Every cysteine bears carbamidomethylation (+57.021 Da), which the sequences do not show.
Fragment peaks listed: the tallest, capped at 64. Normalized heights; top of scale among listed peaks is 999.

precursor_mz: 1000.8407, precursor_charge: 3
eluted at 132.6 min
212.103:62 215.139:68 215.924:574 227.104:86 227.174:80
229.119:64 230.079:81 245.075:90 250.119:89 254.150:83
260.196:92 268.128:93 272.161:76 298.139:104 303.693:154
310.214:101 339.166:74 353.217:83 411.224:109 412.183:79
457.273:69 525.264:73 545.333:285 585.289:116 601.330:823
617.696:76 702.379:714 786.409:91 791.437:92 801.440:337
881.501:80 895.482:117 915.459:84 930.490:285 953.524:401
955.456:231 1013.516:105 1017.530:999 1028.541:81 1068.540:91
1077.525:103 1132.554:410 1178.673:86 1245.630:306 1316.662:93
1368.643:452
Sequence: ALSVNPEAILFDEPTSALDPEM[Oxidation]VGEVLK
How sure: probable, 90%
Runners-up: nothing close
Modified residues: oxidation on M22
Molecular formula: C133H214N30O46S
Calculated monoisotopic mass: 2999.5049 Da
Protein: Amino acid ABC transporter ATP-binding protein (IGS65_006615, A0AAX1K0U5)
Location: 155-182
Taxon: Streptococcus mutans
Neutral mass: 2999.500 Da
Residues whose order the peaks leave open: A1-S3, V4-I9, L10-S16, P20-E21, M22-V23, G24-V26, L27-K28
Fragment assignments: b3-H2O 254.150; y2 260.196; b3 272.161; int PEA 298.139; b4-H2O 353.217; int PEAI 411.224; int NPEA 412.183; y5 545.333; int PTSALD 585.289; y7 791.437; b9 895.482; y9-CH4SO 953.524; y9 1017.530; y10 1132.554; y11 1245.630; y12 1316.662
Further peaks fit a co-eluting peptide: ILTLEESLEFLNDDEYM[Oxidation]EVTPESIR, 3+, precursor 1001.14. Ions: b2 227.174; y5 601.330; y6 702.379; y7 801.440; y8 930.490; y9 1077.525

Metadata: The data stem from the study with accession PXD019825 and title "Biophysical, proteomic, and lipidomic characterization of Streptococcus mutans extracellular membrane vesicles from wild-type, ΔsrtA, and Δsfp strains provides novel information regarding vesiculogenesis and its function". Material from Streptococcus mutans serotype C was analysed. Experimental condition: material: cytoplasmic membrane; medium: Terleckyj defined medium; genotype: srtA deletion. Protease: trypsin. Acquired on Q Exactive HF.